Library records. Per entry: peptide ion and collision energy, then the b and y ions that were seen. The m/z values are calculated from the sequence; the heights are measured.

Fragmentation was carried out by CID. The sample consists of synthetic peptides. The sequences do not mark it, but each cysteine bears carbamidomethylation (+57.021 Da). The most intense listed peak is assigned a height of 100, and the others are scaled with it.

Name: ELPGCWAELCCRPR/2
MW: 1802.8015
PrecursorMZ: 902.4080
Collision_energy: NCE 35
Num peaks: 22
272.172 4 y2
428.273 2 y3
557.239 1 b5
588.303 2 y4
624.292 5 y9^2
704.308 4 y10^2
732.818 4 y11^2
743.318 2 b6
748.334 4 y5
766.826 67 b12^2
781.345 69 y12^2
814.355 6 b7
815.352 2 b13^2
837.887 100 y13^2
861.418 17 y6
943.398 3 b8
990.461 2 y7
1061.498 4 y8
1247.577 3 y9
1532.644 6 b12
1561.682 5 y12
1629.697 3 b13

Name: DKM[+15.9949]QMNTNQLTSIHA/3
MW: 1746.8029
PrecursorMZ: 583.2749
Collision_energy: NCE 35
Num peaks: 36
227.114 11 y2
244.129 5 b2
260.115 1 b4^2
321.184 2 y6^2
325.635 5 b5^2
340.198 5 y3
382.657 6 b6^2
385.214 6 y7^2
391.165 6 b3
427.230 23 y4
433.181 8 b7^2
442.235 10 y8^2
490.202 24 b8^2
492.759 18 y9^2
519.223 19 b4
528.278 78 y5
549.781 31 y10^2
554.232 100 b9^2
610.774 48 b10^2
615.301 11 y11^2
641.362 50 y6
650.264 18 b5
661.297 24 b11^2
679.330 14 y12^2
704.813 12 b12^2
752.848 27 y13^2
761.355 16 b13^2
764.307 27 b6
769.420 18 y7
816.895 4 y14^2
829.885 36 b14^2
865.354 7 b7
883.463 6 y8
979.397 8 b8
984.511 2 y9
1107.456 1 b9

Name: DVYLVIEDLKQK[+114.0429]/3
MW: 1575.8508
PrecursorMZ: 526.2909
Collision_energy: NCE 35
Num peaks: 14
215.103 6 b2
261.156 3 y1
373.214 1 y5^2
378.166 2 b3
437.735 1 y6^2
491.250 2 b4
494.277 5 y7^2
517.309 4 y3
543.811 7 y8^2
590.318 1 b5
600.353 12 y9^2
658.858 14 b11^2
681.885 100 y10^2
703.403 1 b6

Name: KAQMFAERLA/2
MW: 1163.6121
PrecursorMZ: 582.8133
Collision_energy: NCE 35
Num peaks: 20
200.139 11 b2
203.139 1 y2
328.198 6 b3
353.698 3 y6^2
359.240 24 y3
459.238 15 b4
481.747 60 b8^2
483.247 3 y8^2
488.283 23 y4
518.766 2 y9^2
538.289 69 b9^2
559.320 61 y5
606.307 13 b5
677.344 9 b6
706.388 100 y6
806.387 13 b7
837.429 83 y7
962.488 4 b8
965.487 69 y8
1036.524 100 y9

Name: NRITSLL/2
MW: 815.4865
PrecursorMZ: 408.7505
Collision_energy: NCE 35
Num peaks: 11
132.102 23 y1
245.186 8 y2
271.151 7 b2
332.218 12 y3
343.203 25 b6^2
384.235 6 b3
433.266 4 y4
485.283 23 b4
546.350 9 y5
572.315 13 b5
685.399 100 b6

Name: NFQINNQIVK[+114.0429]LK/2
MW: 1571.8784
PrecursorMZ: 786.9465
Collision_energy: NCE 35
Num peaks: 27
260.197 21 y2
262.119 6 b2
390.177 39 b3
421.777 4 y6^2
478.798 2 y7^2
502.335 77 y3
503.261 26 b4
535.819 1 y8^2
592.362 4 y9^2
601.403 35 y4
617.304 8 b5
656.391 40 y10^2
657.352 8 b10^2
713.894 10 b11^2
714.487 37 y5
729.925 45 y11^2
731.347 18 b6
842.546 21 y6
859.406 12 b7
956.589 31 y7
972.490 12 b8
1070.632 100 y8
1071.558 51 b9
1183.716 44 y9
1311.774 10 y10
1313.696 23 b10
1426.780 13 b11

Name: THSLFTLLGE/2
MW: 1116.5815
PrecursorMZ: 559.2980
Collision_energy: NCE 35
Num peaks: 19
205.082 58 y2
318.166 22 y3
326.146 1 b3
344.177 2 b6^2
400.719 16 b7^2
431.250 18 y4
439.230 6 b4
457.261 42 b8^2
485.771 40 b9^2
508.774 9 y9^2
532.298 32 y5
586.298 20 b5
679.366 9 y6
687.346 18 b6
792.450 2 y7
800.430 48 b7
879.482 4 y8
913.514 100 b8
970.536 24 b9

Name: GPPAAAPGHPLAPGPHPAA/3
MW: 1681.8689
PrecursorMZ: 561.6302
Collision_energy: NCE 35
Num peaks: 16
252.134 1 b3
323.171 3 b4
394.208 4 b5
395.204 1 y4
464.256 2 y10^2
465.246 5 b6
519.280 2 b12^2
609.823 16 y13^2
645.341 15 y14^2
646.331 5 y7
680.860 16 y15^2
716.378 11 y16^2
717.368 3 y8
756.379 1 b9
764.905 100 y17^2
797.418 1 b18^2

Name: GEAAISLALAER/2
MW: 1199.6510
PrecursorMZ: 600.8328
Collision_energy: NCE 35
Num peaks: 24
175.119 2 y1
187.071 4 b2
258.108 9 b3
304.162 22 y2
329.146 12 b4
375.199 43 y3
436.764 3 y8^2
442.230 34 b5
472.282 5 y9^2
488.283 48 y4
507.801 8 y10^2
529.262 18 b6
559.320 48 y5
572.322 38 y11^2
642.346 19 b7
672.404 23 y6
713.383 24 b8
759.436 100 y7
826.467 27 b9
872.520 28 y8
897.504 21 b10
943.557 8 y9
1014.594 7 y10
1026.547 6 b11

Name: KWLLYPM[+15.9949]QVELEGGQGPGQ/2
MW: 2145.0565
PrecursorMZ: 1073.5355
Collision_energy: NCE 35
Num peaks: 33
301.151 2 y3
315.182 2 b2
358.172 11 y4
428.266 5 b3
486.231 4 y5
541.350 18 b4
543.252 6 y6
600.274 15 y7
704.413 77 b5
729.316 9 y8
801.466 2 b6
802.413 1 b13^2
842.400 14 y9
894.953 3 b15^2
923.464 3 b16^2
948.501 5 b7
971.443 18 y10
971.990 7 b17^2
1000.501 7 b18^2
1175.628 24 b9
1198.570 3 y12
1304.671 12 b10
1345.605 2 y13
1417.755 15 b11
1442.658 100 y14
1546.797 29 b12
1603.819 5 b13
1605.721 27 y15
1660.840 4 b14
1718.805 4 y16
1788.899 17 b15
1831.890 3 y17
1845.920 9 b16